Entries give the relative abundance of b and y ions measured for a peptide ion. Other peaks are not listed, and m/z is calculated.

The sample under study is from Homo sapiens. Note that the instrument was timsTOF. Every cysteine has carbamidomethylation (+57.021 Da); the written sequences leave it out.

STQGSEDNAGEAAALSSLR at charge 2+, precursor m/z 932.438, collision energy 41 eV
288.203:90% y2
375.235:35% y3
461.199:79% b5
462.267:100% y4
575.351:59% y5
646.388:91% y6
705.269:85% b7
717.425:33% y7
788.462:36% y8
890.349:65% b9
917.505:49% y9
947.370:52% b10
974.527:41% y10
1045.564:27% y11
1076.413:45% b11
1159.607:44% y12
1218.487:56% b13
1274.634:35% y13
1402.608:81% b15
1403.676:22% y14
1490.708:67% y15
1547.730:29% y16

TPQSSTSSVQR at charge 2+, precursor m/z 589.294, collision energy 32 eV
199.108:42% b2
327.166:33% b3
402.246:26% y3
414.198:21% b4
489.278:40% y4
576.310:43% y5
677.358:15% y6
689.310:20% b7
764.390:41% y7
776.342:30% b8
851.422:100% y8
979.480:51% y9

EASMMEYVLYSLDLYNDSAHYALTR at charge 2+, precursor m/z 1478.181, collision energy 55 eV
550.200:61% b5
623.351:100% y5
842.306:78% b7
918.479:73% y8
941.374:32% b8
1033.506:61% y9
1054.458:100% b9
1310.612:53% y11
1532.665:47% b13

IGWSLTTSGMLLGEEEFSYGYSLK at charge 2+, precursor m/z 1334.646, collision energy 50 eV
557.308:100% b5
567.314:51% y5
658.356:51% b6
730.377:86% y6
817.409:47% y7
903.457:45% b9
1034.498:41% b10
1147.582:57% b11
1222.563:50% y10
1260.666:36% b12
1317.687:50% b13
1351.605:96% y11
1521.711:81% y13

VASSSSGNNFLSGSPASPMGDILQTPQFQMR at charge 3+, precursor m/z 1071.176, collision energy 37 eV
258.145:30% b3
306.159:37% y2
345.177:33% b4
403.703:68% y6^2
432.209:57% b5
434.218:73% y3
454.226:36% y7^2
518.256:67% y8^2
519.241:20% b6
574.798:49% y9^2
581.286:42% y4
631.340:77% y10^2
688.853:30% y11^2
690.305:46% b8
709.345:26% y5
717.364:53% y12^2
804.348:39% b9
806.398:100% y6
831.411:66% y14^2
874.927:86% y15^2
907.445:47% y7
910.445:20% y16^2
951.417:41% b10
958.971:64% y17^2
1002.487:84% y18^2
1030.998:74% y19^2
1035.504:67% y8
1064.501:34% b11
1074.514:94% y20^2
1131.056:43% y21^2
1148.588:32% y9
1151.533:40% b12
1204.590:38% y22^2
1208.554:45% b13
1261.612:20% y23^2
1295.586:93% b14
1376.699:30% y11
1390.660:100% y26^2
1433.721:24% y12
1434.176:29% y27^2
1463.676:37% b16
1550.708:36% b17
1661.814:19% y14

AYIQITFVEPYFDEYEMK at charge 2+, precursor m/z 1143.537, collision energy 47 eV
476.250:62% b4
589.334:40% b5
814.329:100% y6
936.519:22% b8
1221.513:47% y9
1350.556:73% y10
1449.624:48% y11
1596.693:22% y12

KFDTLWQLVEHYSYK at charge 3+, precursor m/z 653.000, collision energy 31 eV
310.176:9% y2
349.169:26% y5^2
391.198:27% b3
396.208:21% b6^2
397.208:21% y3
413.690:20% y6^2
460.237:26% b7^2
463.224:24% y7^2
492.245:13% b4
516.779:17% b8^2
519.766:36% y8^2
560.271:29% y4
583.796:20% y9^2
605.329:34% b5
676.835:31% y10^2
697.330:13% y5
699.364:13% b11^2
780.896:29% b12^2
783.901:13% y12^2
791.409:51% b6
826.373:100% y6
841.415:16% y13^2
905.944:12% b14^2
914.949:40% y14^2
919.467:24% b7
925.441:22% y7
1032.551:32% b8
1038.526:23% y8
1131.620:28% b9
1166.584:17% y9
1260.662:13% b10
1352.663:16% y10

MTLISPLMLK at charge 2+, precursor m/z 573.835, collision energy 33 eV
260.197:84% y2
346.180:36% b3
391.237:51% y3
459.264:32% b4
504.321:53% y4
601.374:43% y5
643.348:18% b6
688.406:94% y6
801.490:100% y7
887.473:16% b8
914.574:42% y8
1015.622:42% y9